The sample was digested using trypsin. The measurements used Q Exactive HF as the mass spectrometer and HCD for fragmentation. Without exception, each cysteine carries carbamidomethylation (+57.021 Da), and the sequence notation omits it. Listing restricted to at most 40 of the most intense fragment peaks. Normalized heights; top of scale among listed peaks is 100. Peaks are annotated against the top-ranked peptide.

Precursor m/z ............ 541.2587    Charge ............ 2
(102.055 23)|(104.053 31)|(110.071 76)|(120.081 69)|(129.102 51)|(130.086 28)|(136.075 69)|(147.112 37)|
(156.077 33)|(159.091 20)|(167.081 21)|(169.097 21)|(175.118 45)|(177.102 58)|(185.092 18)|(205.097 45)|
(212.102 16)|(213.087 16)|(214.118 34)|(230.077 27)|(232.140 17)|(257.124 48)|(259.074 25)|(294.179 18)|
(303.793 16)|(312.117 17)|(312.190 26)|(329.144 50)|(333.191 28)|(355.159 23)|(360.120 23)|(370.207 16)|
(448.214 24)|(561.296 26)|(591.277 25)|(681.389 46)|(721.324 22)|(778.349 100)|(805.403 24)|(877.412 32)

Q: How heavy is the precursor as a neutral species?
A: Neutral mass = 2 × (m/z − 1.00728) = 1080.503 Da.

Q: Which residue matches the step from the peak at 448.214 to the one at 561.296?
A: Observed 113.082, residue mass 113.084, matched to leucine or isoleucine (L/I).

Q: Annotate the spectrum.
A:
m/z 175.12: y(1)
m/z 232.14: y(2)
m/z 448.21: y(4)
m/z 561.30: y(5)
m/z 721.32: y(6)
m/z 778.35: y(7)
m/z 877.41: y(8)
m/z 205.10: b(2)
m/z 177.10: a(2)
m/z 102.06: immonium E
m/z 120.08: immonium F

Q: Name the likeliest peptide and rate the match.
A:
- GFVGCIESGR	99%

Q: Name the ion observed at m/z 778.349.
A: Identity of m/z 778.349: y(7) - the last 7 residues (GCIESGR), charge 1+.

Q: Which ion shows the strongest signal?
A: m/z 778.349 = y(7); the last 7 residues (GCIESGR), charge 1+.

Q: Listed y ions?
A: y1, y2, y4, y5, y6, y7 and y8.

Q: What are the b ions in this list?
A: b2.